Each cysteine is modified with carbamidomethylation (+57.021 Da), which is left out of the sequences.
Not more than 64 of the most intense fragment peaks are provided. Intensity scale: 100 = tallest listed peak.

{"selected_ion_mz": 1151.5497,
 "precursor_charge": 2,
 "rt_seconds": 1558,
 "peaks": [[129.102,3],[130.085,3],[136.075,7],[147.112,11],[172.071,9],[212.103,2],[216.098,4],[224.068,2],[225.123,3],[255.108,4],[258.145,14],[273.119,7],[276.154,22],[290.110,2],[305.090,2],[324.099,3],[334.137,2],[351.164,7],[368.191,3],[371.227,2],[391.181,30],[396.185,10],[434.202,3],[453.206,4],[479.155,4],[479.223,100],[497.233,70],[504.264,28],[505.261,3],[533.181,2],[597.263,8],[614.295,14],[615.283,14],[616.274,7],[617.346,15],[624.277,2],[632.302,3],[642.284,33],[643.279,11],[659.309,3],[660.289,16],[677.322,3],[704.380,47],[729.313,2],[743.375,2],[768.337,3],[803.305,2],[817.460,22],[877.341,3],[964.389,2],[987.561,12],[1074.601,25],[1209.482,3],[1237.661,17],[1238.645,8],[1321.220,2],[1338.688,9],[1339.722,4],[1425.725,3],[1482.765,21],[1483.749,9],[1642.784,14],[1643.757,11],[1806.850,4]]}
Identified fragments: 147.112 y1 +K, 276.154 y2 +E, 391.181 y3 +D, 504.264 y4 +L, 617.346 y5 +L, 704.380 y6 +S, 817.460 y7 +L, 987.561 y9 +GL, 1074.601 y10 +S, 1237.661 y11 +Y, 1338.688 y12 +T, 1425.725 y13 +S, 1482.765 y14 +G, 1642.784 y15 +C, 225.123 b2 +(pyro)-QL, 396.185 b4 +GN, 497.233 b5 +T, 660.289 b6 +Y, 877.341 b8 +CG, 964.389 b9 +S, 129.102 y1-H2O, 130.085 y1-NH3, 258.145 y2-H2O, 479.223 b5-H2O, 642.284 b6-H2O, 643.279 b6-NH3, 803.305 b7-NH3, 368.191 a4, 632.302 a6, 172.071 GN internal, 216.098 NT internal, 255.108 GNT-H2O internal, 273.119 GNT internal, 305.090 CGS internal, 324.099 YC internal, 371.227 SGLL internal, 136.075 Y immonium
Best match: (pyro)-QLGNTYCGSTYSGLLSLLDEK
Match confidence: 0.99
Chemical formula: C100H156N24O36S
Theoretical neutral mass: 2301.0835 Da
Matched intensity: 82%
Bonds covered: 17 of 20
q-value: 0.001
From protein: Hydroxymethylglutaryl-CoA synthase A (hgsA, P54872)
Taxon: Dictyostelium discoideum
Precursor neutral mass: 2301.085 Da
Residues the ladder does not order: Q1-L2, G3-N4, G13-L14

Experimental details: Species listed for the study: Dictyostelium discoideum and Salmonella enterica subsp. enterica serovar Typhimurium str. 14028S. Sample details: fraction: gel slice 6. Proteolysis was carried out with trypsin. The peptide ions were fragmented by HCD; the mass spectrometer was Q Exactive.